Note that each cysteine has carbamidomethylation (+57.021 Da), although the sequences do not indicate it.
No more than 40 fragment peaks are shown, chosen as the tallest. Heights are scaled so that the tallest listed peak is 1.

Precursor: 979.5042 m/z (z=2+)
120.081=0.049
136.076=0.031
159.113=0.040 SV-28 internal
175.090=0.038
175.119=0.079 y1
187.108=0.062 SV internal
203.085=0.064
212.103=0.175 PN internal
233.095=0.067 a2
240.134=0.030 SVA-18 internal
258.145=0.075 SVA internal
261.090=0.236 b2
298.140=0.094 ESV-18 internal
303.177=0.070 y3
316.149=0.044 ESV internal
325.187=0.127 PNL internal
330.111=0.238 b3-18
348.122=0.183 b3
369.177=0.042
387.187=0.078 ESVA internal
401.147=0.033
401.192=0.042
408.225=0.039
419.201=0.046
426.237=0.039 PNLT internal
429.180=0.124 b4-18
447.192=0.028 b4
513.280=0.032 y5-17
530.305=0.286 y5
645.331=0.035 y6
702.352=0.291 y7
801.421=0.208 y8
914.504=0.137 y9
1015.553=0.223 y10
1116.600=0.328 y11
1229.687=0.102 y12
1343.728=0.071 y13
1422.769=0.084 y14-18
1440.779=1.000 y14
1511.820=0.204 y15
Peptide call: MESVAPNLTTLVGDQVGAR
Confidence: high
Mods: none | Calculated mass: 1956.9939 Da | Error: -0.0 ppm | Share of listed intensity explained: 93% | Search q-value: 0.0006 | Order taken from the database: M1-E2, Q15-V16, G17-A18

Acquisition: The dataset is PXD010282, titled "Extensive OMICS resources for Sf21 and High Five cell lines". Organisms in this study: Spodoptera frugiperda and Trichoplusia ni. Sample conditions: strain: Sf21; material: cells; extract: tryptic peptides, high pH reversed-phase prefractionated; method: MaxQuant Andromeda peak list, HCD FTMS. Digestion: trypsin. Where isotope peaks gave a fragment's charge, it was converted to its singly charged m/z.